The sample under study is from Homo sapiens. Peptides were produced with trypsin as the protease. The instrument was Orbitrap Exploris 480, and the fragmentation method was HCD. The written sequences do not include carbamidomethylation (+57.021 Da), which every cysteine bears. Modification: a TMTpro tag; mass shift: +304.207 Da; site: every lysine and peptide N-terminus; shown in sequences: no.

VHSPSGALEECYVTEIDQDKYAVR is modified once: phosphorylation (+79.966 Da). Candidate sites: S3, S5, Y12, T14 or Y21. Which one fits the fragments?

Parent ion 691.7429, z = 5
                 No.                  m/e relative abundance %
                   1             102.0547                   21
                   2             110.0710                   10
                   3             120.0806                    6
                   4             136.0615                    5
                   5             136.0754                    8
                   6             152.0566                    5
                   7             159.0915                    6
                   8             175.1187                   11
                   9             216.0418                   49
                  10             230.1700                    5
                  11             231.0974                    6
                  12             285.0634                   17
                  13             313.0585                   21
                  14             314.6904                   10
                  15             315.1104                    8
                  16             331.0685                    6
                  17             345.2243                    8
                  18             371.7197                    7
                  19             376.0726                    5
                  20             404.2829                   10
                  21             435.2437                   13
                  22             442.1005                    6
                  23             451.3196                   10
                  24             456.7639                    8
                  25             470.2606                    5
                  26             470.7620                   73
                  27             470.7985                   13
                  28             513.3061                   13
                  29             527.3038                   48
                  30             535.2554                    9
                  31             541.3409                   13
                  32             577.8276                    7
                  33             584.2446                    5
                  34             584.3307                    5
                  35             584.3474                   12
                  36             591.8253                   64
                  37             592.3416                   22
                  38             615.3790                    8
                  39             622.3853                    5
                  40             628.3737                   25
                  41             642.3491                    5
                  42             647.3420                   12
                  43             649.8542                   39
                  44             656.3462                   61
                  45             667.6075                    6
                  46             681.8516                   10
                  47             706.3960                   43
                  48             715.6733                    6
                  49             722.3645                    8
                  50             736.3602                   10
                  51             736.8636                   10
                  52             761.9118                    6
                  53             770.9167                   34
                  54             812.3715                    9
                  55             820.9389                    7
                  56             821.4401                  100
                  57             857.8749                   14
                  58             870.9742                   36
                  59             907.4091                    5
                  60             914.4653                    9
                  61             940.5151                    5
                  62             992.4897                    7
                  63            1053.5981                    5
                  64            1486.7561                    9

The site is Y12, and the peptide is written VHSPSGALEECY(ph)VTEIDQDKYAVR. With the modification on Y12 there is a fit to y11++ at 821.4401, b12++ at 857.8749 and y12++ at 870.9742; with it on T14 there is not. Agreement with b7++ at 470.7620, b9++ at 591.8253 and b10++ at 656.3462 is found for Y12 but not for S5. Localization to Y12 is in line with b7++ at 470.7620, b9++ at 591.8253 and b10++ at 656.3462; localization to S3 is not.

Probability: 0.99
Assigned peaks: 175.1187 [y1]; 345.2243 [y3]; 470.7985 [y5++]; 592.3416 [y7++]; 649.8542 [y8++]; 706.3960 [y9++]; 770.9167 [y10++]; 821.4401 [y11++]; 870.9742 [y12++]; 992.4897 [y13++]; 404.2829 [b1]; 541.3409 [b2]; 628.3737 [b3]; 314.6904 [b3++]; 435.2437 [b6++]; 940.5151 [b7]; 470.7620 [b7++]; 1053.5981 [b8]; 527.3038 [b8++]; 591.8253 [b9++]; 656.3462 [b10++]; 736.3602 [b11++]; 857.8749 [b12++]; 907.4091 [b13++]; 761.9118 [y10-H2O++]; 647.3420 [b10-H2O++]; 231.0974 [int. TE]; 102.0547 [imm E]; 110.0710 [imm H]; 136.0754 [imm Y]; 216.0418 [imm Y(ph)]; 736.8636 [b11++ iso1]